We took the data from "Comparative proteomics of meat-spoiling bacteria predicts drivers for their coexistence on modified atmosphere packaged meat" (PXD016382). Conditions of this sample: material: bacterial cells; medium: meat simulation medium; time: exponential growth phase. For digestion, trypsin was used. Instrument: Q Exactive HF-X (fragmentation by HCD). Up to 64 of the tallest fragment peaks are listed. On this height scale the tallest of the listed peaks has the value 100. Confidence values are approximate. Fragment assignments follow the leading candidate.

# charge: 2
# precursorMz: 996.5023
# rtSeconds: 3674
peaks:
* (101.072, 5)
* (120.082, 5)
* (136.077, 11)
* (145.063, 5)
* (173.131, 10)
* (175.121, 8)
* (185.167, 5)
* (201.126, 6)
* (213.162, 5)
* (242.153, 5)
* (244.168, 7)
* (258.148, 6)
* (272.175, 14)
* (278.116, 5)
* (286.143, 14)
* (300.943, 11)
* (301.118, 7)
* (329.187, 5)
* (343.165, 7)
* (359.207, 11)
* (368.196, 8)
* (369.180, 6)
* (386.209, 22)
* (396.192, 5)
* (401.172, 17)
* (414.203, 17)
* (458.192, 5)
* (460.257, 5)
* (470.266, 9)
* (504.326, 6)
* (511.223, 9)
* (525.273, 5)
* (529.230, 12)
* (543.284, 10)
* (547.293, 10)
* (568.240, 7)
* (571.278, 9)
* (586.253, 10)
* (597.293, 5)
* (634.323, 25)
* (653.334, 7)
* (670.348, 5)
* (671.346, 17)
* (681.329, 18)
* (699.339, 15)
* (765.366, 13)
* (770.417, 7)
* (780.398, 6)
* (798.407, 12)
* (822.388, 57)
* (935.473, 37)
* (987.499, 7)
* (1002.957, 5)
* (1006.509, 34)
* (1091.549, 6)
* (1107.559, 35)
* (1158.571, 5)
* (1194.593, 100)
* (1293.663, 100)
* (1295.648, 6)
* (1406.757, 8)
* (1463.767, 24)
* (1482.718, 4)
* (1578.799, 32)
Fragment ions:
101.072 → a2
175.121 → y1
185.167 → IV-CO internal
213.162 → IV internal
242.153 → ALG internal
272.175 → y2
286.143 → N[Deamidated]GI internal
301.118 → b4
343.165 → GIDG internal
359.207 → y3
386.209 → a5
396.192 → b5-H2O
401.172 → N[Deamidated]GID internal
414.203 → b5
460.257 → y4
511.223 → b6-H2O
529.230 → b6
547.293 → y5
568.240 → b7-H2O
586.253 → b7
634.323 → y6
671.346 → a8
681.329 → b8-H2O
699.339 → b8
765.366 → y7
770.417 → a9
780.398 → b9-H2O
798.407 → b9
822.388 → y8
935.473 → y9
987.499 → parent-H2O 2+
1006.509 → y10
1107.559 → y11
1194.593 → y12
1293.663 → y13
1406.757 → y14
1463.767 → y15
1578.799 → y16
First choice: GAN[Deamidated]GIDGIVSTALGMSSTSPR
How sure: fairly confident
Other possibilities: none close
Modified residues: deamidation on N3; Chemical formula: C81H138N24O32S; Monoisotopic mass: 1990.9630 Da; Bond coverage: 17 of 20; From protein: 2-succinyl-5-enolpyruvyl-6-hydroxy-3-cyclohexene-1-carboxylate synthase (menD, A0A9Q3XTB0); Residues: 400-420; Species: Leuconostoc gasicomitatum; Stretches of unproven order: G1-G4